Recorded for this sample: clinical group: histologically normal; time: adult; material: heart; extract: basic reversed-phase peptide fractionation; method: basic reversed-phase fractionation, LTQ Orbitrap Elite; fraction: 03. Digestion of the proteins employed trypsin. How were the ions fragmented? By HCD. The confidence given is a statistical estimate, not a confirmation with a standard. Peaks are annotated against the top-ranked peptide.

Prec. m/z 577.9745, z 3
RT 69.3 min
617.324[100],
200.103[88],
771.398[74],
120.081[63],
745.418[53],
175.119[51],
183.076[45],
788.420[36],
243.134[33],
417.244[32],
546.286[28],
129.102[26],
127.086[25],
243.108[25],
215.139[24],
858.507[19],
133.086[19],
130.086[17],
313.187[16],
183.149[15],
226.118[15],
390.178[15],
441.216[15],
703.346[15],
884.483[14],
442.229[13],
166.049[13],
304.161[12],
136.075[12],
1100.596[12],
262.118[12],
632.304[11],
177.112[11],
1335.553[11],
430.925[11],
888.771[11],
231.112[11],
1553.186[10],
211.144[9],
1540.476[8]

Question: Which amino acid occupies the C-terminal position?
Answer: R = arginine.

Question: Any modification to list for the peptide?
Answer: Yes. Present: carbamylation on the N-terminus.

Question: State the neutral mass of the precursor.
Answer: A neutral mass of 1730.902 Da follows from (m/z − 1.00728) × 3.

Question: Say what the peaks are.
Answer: 175.119: y1 | 304.161: y2 | 417.244: y3 | 546.286: y4 | 617.324: y5 | 745.418: y6 | 858.507: y7 | 1100.596: y9 | 243.108: b2 | 632.304: b5 | 390.178: int(FNQ) | 120.081: imm(F)

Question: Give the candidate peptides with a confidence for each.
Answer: [Carbamyl]-AQLEFNQIKAEIER
Posterior probability: 0.90
Also possible: AQLEFNQIK[Carbamyl]AEIER [0.05]
Same sequence; the site is what is uncertain.